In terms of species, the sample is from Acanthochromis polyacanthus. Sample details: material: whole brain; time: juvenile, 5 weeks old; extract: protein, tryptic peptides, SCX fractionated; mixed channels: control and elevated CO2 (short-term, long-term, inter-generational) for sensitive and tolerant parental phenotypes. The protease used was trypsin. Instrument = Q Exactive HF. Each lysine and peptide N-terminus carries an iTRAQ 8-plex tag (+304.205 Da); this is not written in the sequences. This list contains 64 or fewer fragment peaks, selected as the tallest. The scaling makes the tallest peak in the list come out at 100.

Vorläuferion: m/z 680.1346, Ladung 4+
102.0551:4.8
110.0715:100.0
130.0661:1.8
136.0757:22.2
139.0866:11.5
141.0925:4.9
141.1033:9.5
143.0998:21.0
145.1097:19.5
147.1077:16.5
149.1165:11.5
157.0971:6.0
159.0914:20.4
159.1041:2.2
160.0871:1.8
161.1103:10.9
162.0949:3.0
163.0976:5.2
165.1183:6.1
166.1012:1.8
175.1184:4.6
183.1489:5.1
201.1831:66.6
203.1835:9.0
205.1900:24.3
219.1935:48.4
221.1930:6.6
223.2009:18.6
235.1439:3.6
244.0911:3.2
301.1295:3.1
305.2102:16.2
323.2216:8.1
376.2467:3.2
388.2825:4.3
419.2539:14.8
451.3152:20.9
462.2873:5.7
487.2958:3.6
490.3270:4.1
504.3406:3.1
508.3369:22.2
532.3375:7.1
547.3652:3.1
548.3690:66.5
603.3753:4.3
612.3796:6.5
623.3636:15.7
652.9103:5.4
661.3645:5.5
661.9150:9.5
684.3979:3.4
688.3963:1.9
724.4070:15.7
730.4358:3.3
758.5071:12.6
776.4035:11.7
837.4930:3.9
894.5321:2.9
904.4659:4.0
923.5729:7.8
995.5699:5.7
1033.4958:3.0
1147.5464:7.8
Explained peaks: y1 +K (451.3152), y2 +P (548.3690), y4 +PI (758.5071), b1 +N (419.2539), b2 +I (532.3375), b4 +ED (776.4035), b5 +Q (904.4659), b6 +E (1033.4958), b7 +N (1147.5464), a2 (504.3406), imm E (102.0551), imm H (110.0715), imm W (159.0914), tag ion (305.2102)
Matches: {"NIEDQENWHGKPIPK": "99%"}
Molecular formula: C101[13C]21H193N32[15N]3O34; Theoretical neutral mass: 2716.5065 Da; Precursor error: +1.0 ppm; Share of listed intensity explained: 37%; Bonds covered: 9 of 14; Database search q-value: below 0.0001; From protein: Transketolase (A0A3Q1FBG6); Neutral mass: 2716.509 Da; Order taken from the database: E3-D4, W8-K11, P12-I13